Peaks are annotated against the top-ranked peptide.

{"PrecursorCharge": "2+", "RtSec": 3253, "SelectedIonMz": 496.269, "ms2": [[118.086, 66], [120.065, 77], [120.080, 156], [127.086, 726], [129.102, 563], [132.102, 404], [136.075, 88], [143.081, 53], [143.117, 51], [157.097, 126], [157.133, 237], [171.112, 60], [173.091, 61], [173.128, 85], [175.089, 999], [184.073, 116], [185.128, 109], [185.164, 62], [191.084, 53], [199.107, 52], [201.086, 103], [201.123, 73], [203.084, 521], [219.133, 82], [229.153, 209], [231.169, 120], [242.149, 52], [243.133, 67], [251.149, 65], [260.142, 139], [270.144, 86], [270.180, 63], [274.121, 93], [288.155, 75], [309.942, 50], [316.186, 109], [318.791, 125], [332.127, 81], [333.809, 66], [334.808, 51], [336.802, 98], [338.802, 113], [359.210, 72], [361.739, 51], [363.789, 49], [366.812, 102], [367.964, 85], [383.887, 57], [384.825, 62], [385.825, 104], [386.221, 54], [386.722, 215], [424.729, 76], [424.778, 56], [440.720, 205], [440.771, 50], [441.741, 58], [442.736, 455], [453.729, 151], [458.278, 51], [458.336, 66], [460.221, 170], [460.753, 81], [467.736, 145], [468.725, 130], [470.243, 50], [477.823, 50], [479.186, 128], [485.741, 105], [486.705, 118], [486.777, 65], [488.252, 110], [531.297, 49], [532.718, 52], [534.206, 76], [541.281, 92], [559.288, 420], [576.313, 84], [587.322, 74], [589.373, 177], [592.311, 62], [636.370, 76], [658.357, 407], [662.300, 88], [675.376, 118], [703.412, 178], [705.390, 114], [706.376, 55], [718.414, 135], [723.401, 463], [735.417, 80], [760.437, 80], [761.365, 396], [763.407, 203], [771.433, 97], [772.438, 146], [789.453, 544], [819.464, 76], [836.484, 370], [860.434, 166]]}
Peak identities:
a2 175.089
y7 789.453
b2 203.084
y1 132.102
b7 761.365
y5 589.373
AEMK internal 460.221
b8 860.434
y6 718.414
y2 231.169
EMKV internal 488.252
y7-H2O 771.433
b3 274.121
b6 662.300
MAE internal 332.127
y8^2 460.753
b5 534.206
MKV internal 359.210
y4 458.336
y7-H2O^2 386.221
MKVV internal 458.278
Sequences that fit:
- AMAEMKVVL, firm
PTMs: none; Elemental formula: C43H78N10O12S2; Bonds covered: 8 of 8; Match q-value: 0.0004; Measured neutral mass: 990.523 Da; Order not shown by the fragments: none

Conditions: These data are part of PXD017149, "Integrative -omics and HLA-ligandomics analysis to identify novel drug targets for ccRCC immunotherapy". The sample was obtained from Homo sapiens. Sample details: material: tumor tissue; clinical group: clear cell renal cell carcinoma; extract: HLA class I peptides (W6/32 immunoprecipitation). No protease step here; the peptides were measured undigested. Data were collected with HCD fragmentation on LTQ Orbitrap.